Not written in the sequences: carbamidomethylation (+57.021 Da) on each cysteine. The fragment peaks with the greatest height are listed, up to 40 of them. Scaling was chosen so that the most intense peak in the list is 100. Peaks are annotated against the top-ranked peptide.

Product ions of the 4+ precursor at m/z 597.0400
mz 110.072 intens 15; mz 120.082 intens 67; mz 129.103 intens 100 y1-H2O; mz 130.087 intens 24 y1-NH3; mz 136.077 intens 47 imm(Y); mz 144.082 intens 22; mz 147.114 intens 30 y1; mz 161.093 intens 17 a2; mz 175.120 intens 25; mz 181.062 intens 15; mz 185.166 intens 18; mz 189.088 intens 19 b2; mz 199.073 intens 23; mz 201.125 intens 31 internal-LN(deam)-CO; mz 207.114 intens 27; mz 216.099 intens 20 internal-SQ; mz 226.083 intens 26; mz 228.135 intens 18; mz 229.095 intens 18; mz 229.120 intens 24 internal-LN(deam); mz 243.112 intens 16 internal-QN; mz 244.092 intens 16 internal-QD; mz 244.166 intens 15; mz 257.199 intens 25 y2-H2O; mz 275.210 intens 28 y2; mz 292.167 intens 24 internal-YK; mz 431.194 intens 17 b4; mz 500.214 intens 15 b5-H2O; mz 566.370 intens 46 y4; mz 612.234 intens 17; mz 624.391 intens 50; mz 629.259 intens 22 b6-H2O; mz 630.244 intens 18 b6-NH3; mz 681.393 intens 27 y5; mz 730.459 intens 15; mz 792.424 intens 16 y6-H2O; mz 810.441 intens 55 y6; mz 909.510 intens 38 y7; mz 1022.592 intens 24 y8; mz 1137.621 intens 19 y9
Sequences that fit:
1. TSQNSELN(deam)NMQDLVEDYKKK	40%
2. TSQNSELNN(deam)MQDLVEDYKKK	40%
3. TSQNSELNNMQ(deam)DLVEDYKKK	15%
Source protein: Keratin, type II cytoskeletal 2 epidermal (KRT2, P35908) | Location: 248-267 | Organism: Homo sapiens | Measured neutral mass: 2384.131 Da

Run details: Source organism: Homo sapiens. The enzyme used for digestion was trypsin. Which fragmentation method? HCD.